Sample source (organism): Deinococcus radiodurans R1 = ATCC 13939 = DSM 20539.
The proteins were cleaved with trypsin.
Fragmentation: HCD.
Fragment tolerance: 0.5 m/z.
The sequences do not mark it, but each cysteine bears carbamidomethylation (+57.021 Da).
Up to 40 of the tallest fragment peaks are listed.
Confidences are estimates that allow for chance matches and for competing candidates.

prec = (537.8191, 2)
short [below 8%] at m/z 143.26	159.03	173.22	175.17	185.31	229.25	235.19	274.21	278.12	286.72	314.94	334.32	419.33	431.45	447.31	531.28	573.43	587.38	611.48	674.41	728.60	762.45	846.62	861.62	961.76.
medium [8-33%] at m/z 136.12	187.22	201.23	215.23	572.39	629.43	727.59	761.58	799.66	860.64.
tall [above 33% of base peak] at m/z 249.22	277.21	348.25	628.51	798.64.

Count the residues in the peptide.
Length: 10 residues.

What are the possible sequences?
* LYAVPTAALR [99%]

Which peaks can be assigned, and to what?
136.12 (Y immonium), 175.17 (y1), 249.22 (a2), 277.21 (b2), 314.94 (y6^2+), 348.25 (b3), 419.33 (a4), 447.31 (b4), 531.28 (y5), 611.48 (y6-17), 628.51 (y6), 629.43 (y6 13C), 727.59 (y7), 728.60 (y7 13C), 798.64 (y8), 799.66 (y8 13C), 961.76 (y9)

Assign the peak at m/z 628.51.
Ion: y6. m/z: 628.51. Corresponds to the last 6 residues (PTAALR), charge 1+.

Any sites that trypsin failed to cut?
No missed sites.

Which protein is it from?
Yellow-related protein (DR_1790, Q9RTH4), residues 266 to 275.

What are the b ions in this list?
b2, b3 and b4.